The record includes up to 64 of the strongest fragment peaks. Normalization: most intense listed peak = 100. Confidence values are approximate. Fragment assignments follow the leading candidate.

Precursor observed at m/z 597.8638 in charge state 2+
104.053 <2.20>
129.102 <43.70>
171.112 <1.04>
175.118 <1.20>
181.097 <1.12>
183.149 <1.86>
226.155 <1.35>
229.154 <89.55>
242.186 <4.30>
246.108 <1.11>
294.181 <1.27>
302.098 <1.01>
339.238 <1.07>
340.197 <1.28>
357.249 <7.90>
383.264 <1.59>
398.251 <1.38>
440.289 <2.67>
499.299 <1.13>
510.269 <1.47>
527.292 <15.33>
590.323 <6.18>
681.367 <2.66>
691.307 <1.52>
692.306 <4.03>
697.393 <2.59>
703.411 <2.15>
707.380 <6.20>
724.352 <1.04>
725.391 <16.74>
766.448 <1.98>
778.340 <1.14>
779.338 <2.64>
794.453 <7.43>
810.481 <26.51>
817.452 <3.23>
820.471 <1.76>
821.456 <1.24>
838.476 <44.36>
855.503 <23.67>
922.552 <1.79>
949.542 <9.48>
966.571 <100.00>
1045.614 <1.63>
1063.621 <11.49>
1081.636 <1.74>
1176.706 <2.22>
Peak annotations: 229.154 y(2) +PL, 357.249 y(3) +K, 398.251 b(3) +RQL, 527.292 b(4) +E, 725.391 b(6) +PT, 838.476 b(7) +L, 966.571 b(8) +K, 1063.621 b(9) +P, 339.238 y(3)-H2O, 510.269 b(4)-NH3, 707.380 b(6)-H2O, 820.471 b(7)-H2O, 821.456 b(7)-NH3, 949.542 b(8)-NH3, 1045.614 b(9)-H2O, 499.299 a(4), 697.393 a(6), 810.481 a(7), 226.155 internal KP, 242.186 internal LK, 440.289 internal PTLK
Putative peptide: RQLEPTLKPL
Posterior probability: 99%
Modified residues: none
Cleavages seen: 6 of 9
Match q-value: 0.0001
Residues whose order the peaks leave open: R1-L3, P5-T6

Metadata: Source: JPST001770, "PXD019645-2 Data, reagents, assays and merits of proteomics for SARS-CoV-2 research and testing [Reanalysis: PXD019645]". The peptides result from digestion with trypsin. Acquisition was done on Orbitrap Fusion Lumos.